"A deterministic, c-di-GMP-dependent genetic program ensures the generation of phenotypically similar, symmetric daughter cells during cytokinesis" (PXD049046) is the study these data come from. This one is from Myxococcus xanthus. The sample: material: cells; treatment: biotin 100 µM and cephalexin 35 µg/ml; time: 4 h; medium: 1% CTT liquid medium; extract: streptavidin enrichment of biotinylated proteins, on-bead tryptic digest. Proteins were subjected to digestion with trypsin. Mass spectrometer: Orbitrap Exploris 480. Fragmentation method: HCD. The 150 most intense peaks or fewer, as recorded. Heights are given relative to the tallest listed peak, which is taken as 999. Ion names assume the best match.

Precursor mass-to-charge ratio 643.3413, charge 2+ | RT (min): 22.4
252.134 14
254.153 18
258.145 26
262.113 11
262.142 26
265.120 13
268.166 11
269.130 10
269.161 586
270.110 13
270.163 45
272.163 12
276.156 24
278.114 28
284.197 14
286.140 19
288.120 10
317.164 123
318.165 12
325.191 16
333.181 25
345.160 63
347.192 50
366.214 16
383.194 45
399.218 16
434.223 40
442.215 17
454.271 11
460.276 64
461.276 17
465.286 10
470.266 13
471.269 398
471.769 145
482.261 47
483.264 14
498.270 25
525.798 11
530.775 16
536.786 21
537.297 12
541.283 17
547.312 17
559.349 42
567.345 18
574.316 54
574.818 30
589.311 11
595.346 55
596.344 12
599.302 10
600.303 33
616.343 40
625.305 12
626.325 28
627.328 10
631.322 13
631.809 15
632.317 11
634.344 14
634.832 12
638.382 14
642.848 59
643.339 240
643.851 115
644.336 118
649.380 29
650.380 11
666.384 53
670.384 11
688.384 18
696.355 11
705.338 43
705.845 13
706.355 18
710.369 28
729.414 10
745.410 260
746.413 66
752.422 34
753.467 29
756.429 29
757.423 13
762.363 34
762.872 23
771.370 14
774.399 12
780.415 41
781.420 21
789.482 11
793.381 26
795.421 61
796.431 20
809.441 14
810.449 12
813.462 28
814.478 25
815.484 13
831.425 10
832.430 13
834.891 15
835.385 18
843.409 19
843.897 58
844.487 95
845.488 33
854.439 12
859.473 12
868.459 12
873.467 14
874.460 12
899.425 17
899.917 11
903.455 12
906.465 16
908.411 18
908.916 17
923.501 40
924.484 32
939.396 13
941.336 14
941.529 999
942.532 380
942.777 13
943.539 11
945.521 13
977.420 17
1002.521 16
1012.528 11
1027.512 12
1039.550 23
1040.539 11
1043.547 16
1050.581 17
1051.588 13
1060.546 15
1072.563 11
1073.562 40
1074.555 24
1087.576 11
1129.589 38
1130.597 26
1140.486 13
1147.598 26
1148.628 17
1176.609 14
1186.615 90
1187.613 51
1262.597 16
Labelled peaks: y2 +EK at 276.16 | y3 +A at 347.19 | y4 +L at 460.28 | y5 +V at 559.35 | y6 +E at 688.38 | y7 +G at 745.41 | y8 +V at 844.49 | y9 +P at 941.53 | y9^2 at 471.27 | y10 +M at 1072.56 | y10^2 at 536.79 | y11 +G at 1129.59 | y12 +G at 1186.62 | b4 at 345.16 | b5 +P at 442.22 | b6 +V at 541.28 | y2-18 at 258.15 | y6-18 at 670.38 | a4 at 317.16 | precursor-18^2 at 634.34 | precursor-17^2 at 634.83 | internal-PVG at 254.15 | internal-VLA at 284.20 | internal-VGE at 286.14 | internal-PVGE at 383.19 | internal-PVGEV at 482.26 | internal-PVGEVL at 595.35 | a4 13C at 318.17 | y4 13C at 461.28 | y9^2 13C at 471.77 | internal-PVGEV 13C at 483.26 | internal-PVGEVL 13C at 596.34 | y7 13C at 746.41 | y8 13C at 845.49 | y9 13C at 942.53 | y9 13C2 at 943.54 | y11 13C at 1130.60 | y12 13C at 1187.61
Call: VGGMPVGEVLAEK
Assignment confidence: 99%
Not ruled out: none found
Modified residues: none
Matched intensity: 51%
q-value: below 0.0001
Taxon: Myxococcus xanthus
Observed mass: 1284.668 Da